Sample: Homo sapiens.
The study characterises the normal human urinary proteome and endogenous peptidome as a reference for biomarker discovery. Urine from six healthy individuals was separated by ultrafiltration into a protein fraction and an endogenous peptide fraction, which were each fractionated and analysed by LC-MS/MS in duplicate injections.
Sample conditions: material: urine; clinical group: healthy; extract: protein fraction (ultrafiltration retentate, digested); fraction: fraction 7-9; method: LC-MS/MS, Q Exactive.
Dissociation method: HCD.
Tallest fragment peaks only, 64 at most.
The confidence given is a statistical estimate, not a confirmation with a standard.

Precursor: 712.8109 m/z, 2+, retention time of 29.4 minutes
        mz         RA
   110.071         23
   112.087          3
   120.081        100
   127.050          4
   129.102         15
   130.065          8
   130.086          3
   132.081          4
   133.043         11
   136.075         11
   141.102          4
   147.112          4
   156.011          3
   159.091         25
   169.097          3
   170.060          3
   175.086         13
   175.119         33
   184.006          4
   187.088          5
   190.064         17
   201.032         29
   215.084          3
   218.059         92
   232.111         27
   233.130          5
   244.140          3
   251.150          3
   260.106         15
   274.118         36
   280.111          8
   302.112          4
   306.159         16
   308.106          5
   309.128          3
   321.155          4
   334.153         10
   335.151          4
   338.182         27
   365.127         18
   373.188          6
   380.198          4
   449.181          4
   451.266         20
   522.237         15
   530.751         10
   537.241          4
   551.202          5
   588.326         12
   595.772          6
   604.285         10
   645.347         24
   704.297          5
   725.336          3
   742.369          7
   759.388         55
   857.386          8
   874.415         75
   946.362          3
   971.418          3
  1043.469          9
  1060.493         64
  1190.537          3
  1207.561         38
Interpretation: GC[+57.0215]FWDNGHLYR (0.99)
Calculated mass: 1423.6092 Da; Mass error: -1.3 ppm; Cleavages seen: 9 of 10; Taxon: Homo sapiens; Observed mass: 1423.607 Da; Order not shown by the fragments: G1-C2
Fragment annotation: 110.07 -> H immonium; 112.09 -> R-NH3 immonium; 120.08 -> F immonium; 133.04 -> C(cam) immonium; 136.08 -> Y immonium; 159.09 -> W immonium; 175.12 -> y1; 190.06 -> a2; 218.06 -> b2; 251.15 -> int HL; 274.12 -> int WD-CO; 280.11 -> int C[+57.0215]F-CO; 302.11 -> int WD; 306.16 -> int FW-CO; 308.11 -> int C[+57.0215]F; 309.13 -> int NGH; 321.16 -> y2-NH3; 334.15 -> int FW; 338.18 -> y2; 365.13 -> b3; 380.20 -> y6^2; 449.18 -> int FWD; 451.27 -> y3; 522.24 -> y8-NH3^2; 530.75 -> y8^2; 551.20 -> b4; 588.33 -> y4; 595.77 -> y9-NH3^2; 604.29 -> y9^2; 645.35 -> y5; 704.30 -> precursor-NH3^2; 742.37 -> y6-NH3; 759.39 -> y6; 857.39 -> y7-NH3; 874.42 -> y7; 1043.47 -> y8-NH3; 1060.49 -> y8; 1190.54 -> y9-NH3; 1207.56 -> y9